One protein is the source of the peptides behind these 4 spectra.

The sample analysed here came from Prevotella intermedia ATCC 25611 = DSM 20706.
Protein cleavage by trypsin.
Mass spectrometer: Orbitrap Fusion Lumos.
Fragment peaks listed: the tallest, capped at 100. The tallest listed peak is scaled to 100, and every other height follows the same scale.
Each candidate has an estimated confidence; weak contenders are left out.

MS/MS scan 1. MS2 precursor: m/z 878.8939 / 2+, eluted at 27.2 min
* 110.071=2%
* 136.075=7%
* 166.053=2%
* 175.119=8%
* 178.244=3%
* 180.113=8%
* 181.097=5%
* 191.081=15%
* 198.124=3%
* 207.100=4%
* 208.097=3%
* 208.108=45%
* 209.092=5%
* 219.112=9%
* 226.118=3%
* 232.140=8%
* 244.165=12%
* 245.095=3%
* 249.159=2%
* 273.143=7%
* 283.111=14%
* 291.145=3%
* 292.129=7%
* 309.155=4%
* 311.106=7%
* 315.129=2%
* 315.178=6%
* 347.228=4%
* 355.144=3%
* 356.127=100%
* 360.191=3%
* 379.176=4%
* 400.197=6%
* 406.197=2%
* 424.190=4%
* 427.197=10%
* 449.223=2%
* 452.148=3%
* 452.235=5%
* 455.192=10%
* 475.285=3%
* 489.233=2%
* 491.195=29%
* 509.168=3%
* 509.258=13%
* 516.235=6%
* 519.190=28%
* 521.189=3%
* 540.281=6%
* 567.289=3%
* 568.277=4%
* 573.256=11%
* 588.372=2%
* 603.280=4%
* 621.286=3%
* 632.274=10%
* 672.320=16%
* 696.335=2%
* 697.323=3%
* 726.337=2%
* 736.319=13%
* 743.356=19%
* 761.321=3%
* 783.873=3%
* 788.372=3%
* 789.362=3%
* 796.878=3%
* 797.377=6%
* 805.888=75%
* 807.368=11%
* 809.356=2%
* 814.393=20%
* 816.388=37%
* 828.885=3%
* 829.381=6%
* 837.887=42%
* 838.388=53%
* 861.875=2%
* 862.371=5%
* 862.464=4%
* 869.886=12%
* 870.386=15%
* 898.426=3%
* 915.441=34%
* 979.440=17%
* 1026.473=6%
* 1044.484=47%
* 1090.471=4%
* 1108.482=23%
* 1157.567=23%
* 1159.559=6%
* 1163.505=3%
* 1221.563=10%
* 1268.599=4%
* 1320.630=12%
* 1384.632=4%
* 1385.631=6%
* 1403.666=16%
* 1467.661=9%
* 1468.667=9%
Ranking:
1) QPM(+15.99)YLETAAYGHM(+15.99)GR (almost certain)
Ions assigned:
- y1, 175.119
- y2, 232.140
- y3, 379.176
- y4, 516.235
- y5, 573.256
- y6, 736.319
- y9, 979.440
- y10, 1108.482
- y11, 1221.563
- y12, 1384.632
- b2, 226.118
- y3-CH4SO, 315.178
- y4-CH4SO, 452.235
- y5-CH4SO, 509.258
- y6-CH4SO, 672.320
- y7-CH4SO, 743.356
- y8-CH4SO, 814.393
- y9-CH4SO, 915.441
- y10-CH4SO, 1044.484
- y10-H2O, 1090.471
- y11-CH4SO, 1157.567
- y12-CH4SO, 1320.630
- y13-CH4SO, 1467.661
- b2-H2O, 208.108
- b2-NH3, 209.092
- b3-CH4SO, 309.155
- b3-H2O, 355.144
- b3-NH3, 356.127
- b4-NH3, 519.190
- b5-NH3, 632.274
- b6-NH3, 761.321
- b7-NH3, 862.371
- a2, 198.124
- prec-H2O^2+, 869.886
- prec-NH3^2+, 870.386
- internal AYG, 292.129
- internal YLE, 406.197
- internal M(+15.99)YL, 424.190
- imm H, 110.071
- imm Y, 136.075
- y12 13C, 1385.631
- y13-CH4SO 13C, 1468.667

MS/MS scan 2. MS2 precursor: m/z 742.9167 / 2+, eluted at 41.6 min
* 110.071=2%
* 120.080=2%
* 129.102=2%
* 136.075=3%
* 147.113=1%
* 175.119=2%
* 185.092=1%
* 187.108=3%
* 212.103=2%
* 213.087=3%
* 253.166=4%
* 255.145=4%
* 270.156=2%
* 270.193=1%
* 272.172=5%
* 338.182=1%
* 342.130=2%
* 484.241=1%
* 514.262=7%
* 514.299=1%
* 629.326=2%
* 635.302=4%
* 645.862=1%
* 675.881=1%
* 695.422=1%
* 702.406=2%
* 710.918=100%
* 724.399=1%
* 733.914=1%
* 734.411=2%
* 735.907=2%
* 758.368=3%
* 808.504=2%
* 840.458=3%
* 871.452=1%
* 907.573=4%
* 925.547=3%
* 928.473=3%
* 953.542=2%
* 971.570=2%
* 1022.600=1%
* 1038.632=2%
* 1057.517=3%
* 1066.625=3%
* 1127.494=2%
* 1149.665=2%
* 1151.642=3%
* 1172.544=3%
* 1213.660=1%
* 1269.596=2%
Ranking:
1) IREDVLNILM(+15.99)PR (almost certain)
Ions assigned:
- y1, 175.119
- y2, 272.172
- y8, 971.570
- b2, 270.193
- b4, 514.262
- b7, 840.458
- b8, 953.542
- b9, 1066.625
- b10, 1213.660
- y2-NH3, 255.145
- y6-CH4SO, 695.422
- y7-CH4SO, 808.504
- y8-CH4SO, 907.573
- y9-CH4SO, 1022.600
- y10-CH4SO, 1151.642
- b2-NH3, 253.166
- b10-CH4SO, 1149.665
- a8, 925.547
- a9, 1038.632
- prec-CH4SO^2+, 710.918
- prec-H2O^2+, 733.914
- prec-H2O^2+ 13C, 734.411

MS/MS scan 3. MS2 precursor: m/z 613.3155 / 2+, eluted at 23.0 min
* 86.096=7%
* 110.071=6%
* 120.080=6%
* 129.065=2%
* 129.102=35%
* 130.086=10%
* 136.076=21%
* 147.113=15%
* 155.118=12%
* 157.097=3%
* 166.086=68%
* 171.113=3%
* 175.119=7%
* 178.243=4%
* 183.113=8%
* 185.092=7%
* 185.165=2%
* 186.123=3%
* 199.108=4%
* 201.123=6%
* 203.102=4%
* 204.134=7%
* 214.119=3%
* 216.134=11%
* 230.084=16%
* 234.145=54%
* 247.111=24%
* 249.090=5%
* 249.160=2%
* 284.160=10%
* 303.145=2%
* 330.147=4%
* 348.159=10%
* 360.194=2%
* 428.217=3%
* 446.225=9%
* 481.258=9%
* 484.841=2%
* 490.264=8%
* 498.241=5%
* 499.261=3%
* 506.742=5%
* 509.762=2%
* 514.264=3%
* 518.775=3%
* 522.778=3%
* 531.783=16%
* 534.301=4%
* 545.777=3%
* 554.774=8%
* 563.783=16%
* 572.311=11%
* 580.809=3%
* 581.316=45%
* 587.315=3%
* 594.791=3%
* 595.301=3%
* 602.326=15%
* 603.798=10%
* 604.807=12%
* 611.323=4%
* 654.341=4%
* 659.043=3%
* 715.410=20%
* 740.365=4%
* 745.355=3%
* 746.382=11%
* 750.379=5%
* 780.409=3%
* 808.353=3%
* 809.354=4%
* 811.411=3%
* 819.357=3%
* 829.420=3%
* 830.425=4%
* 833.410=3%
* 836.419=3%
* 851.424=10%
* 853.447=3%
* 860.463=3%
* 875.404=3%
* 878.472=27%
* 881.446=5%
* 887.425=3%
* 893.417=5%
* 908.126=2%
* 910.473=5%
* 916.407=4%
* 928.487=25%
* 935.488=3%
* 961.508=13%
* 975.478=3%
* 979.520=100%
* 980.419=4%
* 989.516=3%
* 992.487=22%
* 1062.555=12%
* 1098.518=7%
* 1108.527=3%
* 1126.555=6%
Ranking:
1) VM(+15.99)TYLRPDSK (almost certain)
Ions assigned:
- y1, 147.113
- y2, 234.145
- y4, 446.225
- y5, 602.326
- y6, 715.410
- y7, 878.472
- y8, 979.520
- y8^2+, 490.264
- y9, 1126.555
- y9^2+, 563.783
- b2, 247.111
- b3, 348.159
- b6, 780.409
- b8, 992.487
- y1-H2O, 129.102
- y1-NH3, 130.086
- y2-H2O, 216.134
- y4-H2O, 428.217
- y7-H2O, 860.463
- y8-H2O, 961.508
- y8-H2O^2+, 481.258
- y9-CH4SO, 1062.555
- y9-CH4SO^2+, 531.783
- y9-H2O^2+, 554.774
- b2-CH4SO, 183.113
- b3-CH4SO, 284.160
- b3-H2O, 330.147
- b8-CH4SO, 928.487
- prec-CH4SO^2+, 581.316
- prec-NH3^2+, 604.807
- internal M(+15.99)T, 249.090
- internal TYLR, 534.301
- imm L/I, 86.096
- imm Y, 136.076

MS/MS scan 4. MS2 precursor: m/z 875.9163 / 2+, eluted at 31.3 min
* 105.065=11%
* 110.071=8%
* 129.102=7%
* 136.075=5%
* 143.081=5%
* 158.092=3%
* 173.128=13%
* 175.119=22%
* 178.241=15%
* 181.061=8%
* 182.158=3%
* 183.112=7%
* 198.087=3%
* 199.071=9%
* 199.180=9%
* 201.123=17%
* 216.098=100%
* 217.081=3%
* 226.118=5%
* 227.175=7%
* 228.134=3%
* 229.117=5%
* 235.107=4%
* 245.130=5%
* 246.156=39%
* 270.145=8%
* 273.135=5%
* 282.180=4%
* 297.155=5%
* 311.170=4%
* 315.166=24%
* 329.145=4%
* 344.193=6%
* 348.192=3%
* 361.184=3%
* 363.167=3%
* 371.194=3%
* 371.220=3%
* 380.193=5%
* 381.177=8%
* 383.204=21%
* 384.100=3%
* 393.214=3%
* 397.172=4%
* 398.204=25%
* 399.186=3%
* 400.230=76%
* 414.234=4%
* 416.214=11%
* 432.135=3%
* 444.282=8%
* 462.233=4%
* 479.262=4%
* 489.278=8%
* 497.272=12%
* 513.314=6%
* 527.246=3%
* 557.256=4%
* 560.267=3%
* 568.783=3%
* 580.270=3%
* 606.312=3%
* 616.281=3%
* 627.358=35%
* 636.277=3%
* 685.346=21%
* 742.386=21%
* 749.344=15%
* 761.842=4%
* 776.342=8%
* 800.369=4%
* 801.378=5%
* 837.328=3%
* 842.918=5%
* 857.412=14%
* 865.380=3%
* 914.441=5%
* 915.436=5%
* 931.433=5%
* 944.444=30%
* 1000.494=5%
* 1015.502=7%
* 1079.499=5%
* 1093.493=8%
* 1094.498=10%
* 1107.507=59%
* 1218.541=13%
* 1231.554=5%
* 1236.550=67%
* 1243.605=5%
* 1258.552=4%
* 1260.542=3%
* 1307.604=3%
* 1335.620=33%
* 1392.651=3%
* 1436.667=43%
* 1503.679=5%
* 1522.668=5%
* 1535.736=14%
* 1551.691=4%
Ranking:
1) SQVTVEYSDDNIPQR (almost certain)
Ions assigned:
- y1, 175.119
- y3, 400.230
- y4, 513.314
- y5, 627.358
- y6, 742.386
- y7, 857.412
- y8, 944.444
- y9, 1107.507
- y10, 1236.550
- y11, 1335.620
- y12, 1436.667
- y13, 1535.736
- b2, 216.098
- b3, 315.166
- b4, 416.214
- y1-NH3, 158.092
- y3-NH3, 383.204
- y10-H2O, 1218.541
- b2-H2O, 198.087
- b2-NH3, 199.071
- b3-H2O, 297.155
- b4-H2O, 398.204
- b4-NH3, 399.186
- b5-H2O, 497.272
- internal VT-CO, 173.128
- internal VT-H2O, 183.112
- internal VT, 201.123
- internal PQ, 226.118
- internal QV, 228.134
- internal VE, 229.117
- internal SDDN, 432.135
- imm Y, 136.075
Apparently also in the isolation window: AAEGIDLSKDPM(+15.99)AMQR, charge 2, m/z 874.92; its peaks: b2 143.081, b4 329.145, b6 557.256, y6 749.344, b10 1000.494, y9 1079.499, y11 1307.604

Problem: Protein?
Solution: S-adenosylmethionine synthase (metK, A0A1P8JIW5).

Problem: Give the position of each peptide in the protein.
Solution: VMTYLRPDSK (157-166), SQVTVEYSDDNIPQR (167-181), IREDVLNILMPR (216-227), QPMYLETAAYGHMGR (375-389).

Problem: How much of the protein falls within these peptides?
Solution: Residue count: 52 covered of 430 total (12%).